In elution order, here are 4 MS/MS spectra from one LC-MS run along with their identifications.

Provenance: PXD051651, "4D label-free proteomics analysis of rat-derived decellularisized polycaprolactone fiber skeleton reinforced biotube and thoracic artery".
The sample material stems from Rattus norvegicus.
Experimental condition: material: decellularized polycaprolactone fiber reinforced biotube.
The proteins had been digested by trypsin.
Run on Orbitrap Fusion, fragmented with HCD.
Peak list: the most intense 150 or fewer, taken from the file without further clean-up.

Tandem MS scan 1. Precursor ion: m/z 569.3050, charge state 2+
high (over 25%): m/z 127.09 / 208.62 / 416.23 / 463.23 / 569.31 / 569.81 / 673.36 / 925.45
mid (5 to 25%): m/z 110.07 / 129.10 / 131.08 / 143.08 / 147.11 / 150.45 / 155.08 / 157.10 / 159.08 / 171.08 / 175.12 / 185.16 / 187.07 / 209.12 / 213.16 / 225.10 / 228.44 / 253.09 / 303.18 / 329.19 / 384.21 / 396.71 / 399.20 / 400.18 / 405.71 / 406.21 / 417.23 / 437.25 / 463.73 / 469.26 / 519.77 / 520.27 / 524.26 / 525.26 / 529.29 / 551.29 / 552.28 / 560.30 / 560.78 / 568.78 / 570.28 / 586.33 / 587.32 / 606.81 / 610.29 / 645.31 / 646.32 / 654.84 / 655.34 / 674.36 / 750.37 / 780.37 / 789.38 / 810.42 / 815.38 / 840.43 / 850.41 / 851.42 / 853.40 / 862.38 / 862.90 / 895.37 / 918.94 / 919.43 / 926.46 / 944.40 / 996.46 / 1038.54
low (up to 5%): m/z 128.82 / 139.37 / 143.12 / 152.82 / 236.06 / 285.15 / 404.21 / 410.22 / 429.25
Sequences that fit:
1) VLDHSGSIGPR | 99%
PTMs: none
Monoisotopic mass: 1136.5938 Da
Share of listed intensity explained: 43%
From protein: Collagen alpha-5(VI) chain (Col6a5, A0A0G2JTX7)
Peptide ends: one end was not made by the enzyme
Peak labels: 569.31 is parent++; 569.81 is parent++ isotope; 673.36 is y(7); 463.23 is y(9)++; 925.45 is y(9); 519.77 is y(10)++; 110.07 is imm H; 586.33 is y(6); 405.71 is y(8)++; 520.27 is y(10)++ isotope; 560.30 is parent-H2O++; 185.16 is a(2); 175.12 is y(1); 926.46 is y(9) isotope; 810.42 is y(8); 552.28 is b(5); 463.73 is y(9)++ isotope; 329.19 is y(3); 674.36 is y(7) isotope; 406.21 is y(8)++ isotope; 1038.54 is y(10); 396.71 is y(8)-H2O++; 213.16 is b(2); 285.15 is y(6)-NH3++

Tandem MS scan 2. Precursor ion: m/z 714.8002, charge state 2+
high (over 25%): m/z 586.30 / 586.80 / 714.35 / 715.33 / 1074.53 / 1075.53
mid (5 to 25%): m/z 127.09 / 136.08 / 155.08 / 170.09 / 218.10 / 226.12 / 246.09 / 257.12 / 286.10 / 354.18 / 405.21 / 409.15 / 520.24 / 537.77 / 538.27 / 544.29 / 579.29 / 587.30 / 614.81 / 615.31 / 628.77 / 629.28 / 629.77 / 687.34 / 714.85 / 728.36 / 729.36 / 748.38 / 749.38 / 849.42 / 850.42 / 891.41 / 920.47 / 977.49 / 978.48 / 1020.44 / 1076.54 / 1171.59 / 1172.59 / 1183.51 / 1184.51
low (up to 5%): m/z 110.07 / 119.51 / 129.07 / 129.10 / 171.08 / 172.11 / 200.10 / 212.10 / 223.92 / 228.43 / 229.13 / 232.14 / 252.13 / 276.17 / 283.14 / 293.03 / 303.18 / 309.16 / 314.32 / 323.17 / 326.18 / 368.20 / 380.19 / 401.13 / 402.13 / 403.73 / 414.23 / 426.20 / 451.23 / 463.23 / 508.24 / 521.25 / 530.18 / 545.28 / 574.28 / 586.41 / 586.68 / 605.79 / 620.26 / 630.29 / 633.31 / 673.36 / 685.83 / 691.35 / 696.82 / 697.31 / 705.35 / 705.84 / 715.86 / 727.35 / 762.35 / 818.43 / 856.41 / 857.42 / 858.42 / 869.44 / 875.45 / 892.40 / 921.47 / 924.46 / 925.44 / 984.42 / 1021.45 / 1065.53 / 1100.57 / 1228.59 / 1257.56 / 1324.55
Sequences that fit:
1) NMYEEEIN(deam)ETR | 99%
PTMs: deamidation on N8
Monoisotopic mass: 1427.5875 Da
Share of listed intensity explained: 12%
Peak labels: 1183.51 is y(9); 1020.44 is y(8); 218.10 is a(2); 246.09 is b(2); 891.41 is y(7); 1184.51 is y(9) isotope; 520.24 is y(4); 405.21 is y(3); 409.15 is b(3); 136.08 is imm Y; 1021.45 is y(8) isotope; 762.35 is y(6); 276.17 is y(2); 633.31 is y(5); 521.25 is y(4) isotope

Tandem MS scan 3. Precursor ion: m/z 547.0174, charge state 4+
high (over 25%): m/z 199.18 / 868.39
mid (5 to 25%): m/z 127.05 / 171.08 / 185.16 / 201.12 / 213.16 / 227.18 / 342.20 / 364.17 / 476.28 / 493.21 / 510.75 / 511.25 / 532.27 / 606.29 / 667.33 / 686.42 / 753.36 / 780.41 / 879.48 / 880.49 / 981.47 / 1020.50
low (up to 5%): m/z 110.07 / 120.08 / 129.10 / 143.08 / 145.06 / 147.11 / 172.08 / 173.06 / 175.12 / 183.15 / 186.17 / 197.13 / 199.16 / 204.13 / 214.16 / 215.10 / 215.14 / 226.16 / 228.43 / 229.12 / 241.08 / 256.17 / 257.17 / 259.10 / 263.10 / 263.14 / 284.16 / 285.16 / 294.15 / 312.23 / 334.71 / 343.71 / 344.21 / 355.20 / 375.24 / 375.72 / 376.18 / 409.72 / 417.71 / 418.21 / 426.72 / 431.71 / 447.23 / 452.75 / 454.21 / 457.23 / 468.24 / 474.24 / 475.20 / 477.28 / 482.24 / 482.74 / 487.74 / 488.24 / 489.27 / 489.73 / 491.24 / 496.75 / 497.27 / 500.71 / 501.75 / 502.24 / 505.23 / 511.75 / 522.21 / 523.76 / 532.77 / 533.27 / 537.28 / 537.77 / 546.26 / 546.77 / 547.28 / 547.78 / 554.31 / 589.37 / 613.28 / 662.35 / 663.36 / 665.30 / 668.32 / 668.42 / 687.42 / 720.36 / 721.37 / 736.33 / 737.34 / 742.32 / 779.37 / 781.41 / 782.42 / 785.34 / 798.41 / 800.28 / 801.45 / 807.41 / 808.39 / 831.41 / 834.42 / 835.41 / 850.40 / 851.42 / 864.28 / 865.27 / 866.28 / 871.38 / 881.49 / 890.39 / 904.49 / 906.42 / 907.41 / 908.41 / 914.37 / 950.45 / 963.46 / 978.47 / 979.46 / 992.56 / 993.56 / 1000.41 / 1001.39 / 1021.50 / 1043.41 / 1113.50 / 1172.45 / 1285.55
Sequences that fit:
1) GDPKEEEEEELVDPLTTVR | 90%
PTMs: none
Monoisotopic mass: 2184.0434 Da
Share of listed intensity explained: 9%
From protein: Cytochrome b-c1 complex subunit 6, mitochondrial (Uqcrh, Q5M9I5)
Peptide ends: one end was not made by the enzyme
Peak labels: 476.28 is y(4); 686.42 is y(6); 343.71 is y(6)++; 801.45 is y(7); 375.24 is y(3); 477.28 is y(4) isotope; 589.37 is y(5); 173.06 is b(2); 1172.45 is b(10); 175.12 is y(1); 344.21 is y(6)++ isotope; 687.42 is y(6) isotope; 145.06 is a(2); 1285.55 is b(11); 785.34 is b(7); 914.37 is b(8); 334.71 is y(6)-H2O++; 1043.41 is b(9); 522.21 is b(9)++; 668.42 is y(6)-H2O

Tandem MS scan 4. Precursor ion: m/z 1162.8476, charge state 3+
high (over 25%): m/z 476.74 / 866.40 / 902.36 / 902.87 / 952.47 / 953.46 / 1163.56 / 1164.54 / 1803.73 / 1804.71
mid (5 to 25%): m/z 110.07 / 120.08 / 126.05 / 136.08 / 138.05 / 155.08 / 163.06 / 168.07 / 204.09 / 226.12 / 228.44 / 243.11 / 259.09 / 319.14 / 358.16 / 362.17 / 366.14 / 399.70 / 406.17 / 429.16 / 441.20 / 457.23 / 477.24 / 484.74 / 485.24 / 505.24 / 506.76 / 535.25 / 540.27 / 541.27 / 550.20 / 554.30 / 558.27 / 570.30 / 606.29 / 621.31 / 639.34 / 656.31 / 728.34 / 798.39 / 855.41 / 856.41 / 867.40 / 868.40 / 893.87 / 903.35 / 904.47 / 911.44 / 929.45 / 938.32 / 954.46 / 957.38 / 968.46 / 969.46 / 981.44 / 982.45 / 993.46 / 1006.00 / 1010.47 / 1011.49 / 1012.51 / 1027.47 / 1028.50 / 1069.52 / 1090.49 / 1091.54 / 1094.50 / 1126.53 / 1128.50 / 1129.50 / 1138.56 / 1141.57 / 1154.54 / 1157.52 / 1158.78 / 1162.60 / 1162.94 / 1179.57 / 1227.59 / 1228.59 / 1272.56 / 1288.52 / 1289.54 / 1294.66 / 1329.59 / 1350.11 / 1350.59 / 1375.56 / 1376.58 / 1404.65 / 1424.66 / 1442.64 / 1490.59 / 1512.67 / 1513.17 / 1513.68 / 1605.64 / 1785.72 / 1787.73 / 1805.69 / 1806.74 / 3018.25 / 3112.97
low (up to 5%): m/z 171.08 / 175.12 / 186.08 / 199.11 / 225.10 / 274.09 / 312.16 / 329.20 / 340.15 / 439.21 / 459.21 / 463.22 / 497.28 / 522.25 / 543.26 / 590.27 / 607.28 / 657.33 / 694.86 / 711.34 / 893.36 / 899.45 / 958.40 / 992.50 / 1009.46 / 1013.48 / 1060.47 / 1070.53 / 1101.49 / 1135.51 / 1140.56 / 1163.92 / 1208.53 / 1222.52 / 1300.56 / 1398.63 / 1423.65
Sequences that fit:
1) EEVVTVGNTVNEGLNQPTDDSC(cam)FDPYTVSHY | 99%
PTMs: carbamidomethylation on C22
Monoisotopic mass: 3485.5205 Da
Share of listed intensity explained: 31%
From protein: Fibronectin (Fn1, P04937)
Peptide ends: one end was not made by the enzyme
Peak labels: 866.40 is y(7); 902.36 is y(15)++; 902.87 is y(15)++ isotope; 1803.73 is y(15); 867.40 is y(7) isotope; 358.16 is b(3); 540.27 is b(5)-H2O; 406.17 is y(3); 259.09 is b(2); 1128.50 is y(9); 981.44 is y(8); 606.29 is y(5); 319.14 is y(2); 982.45 is y(8) isotope; 136.08 is imm Y; 120.08 is imm F; 1375.56 is y(11); 457.23 is b(4); 1011.49 is b(10)-NH3; 1288.52 is y(10); 1605.64 is y(13); 429.16 is int(PTDD); 1490.59 is y(12); 1376.58 is y(11) isotope; 505.24 is y(4); 911.44 is b(9)-H2O; 362.17 is int(PYT); 1785.72 is y(15)-H2O; 541.27 is b(5)-H2O isotope; 639.34 is b(6)-H2O; 558.27 is b(5); 868.40 is y(7) 2nd isotope; 957.38 is y(16)-H2O++; 929.45 is b(9); 110.07 is imm H; 893.87 is y(15)-H2O++ isotope; 340.15 is b(3)-H2O; 439.21 is b(4)-H2O; 893.36 is y(15)-H2O++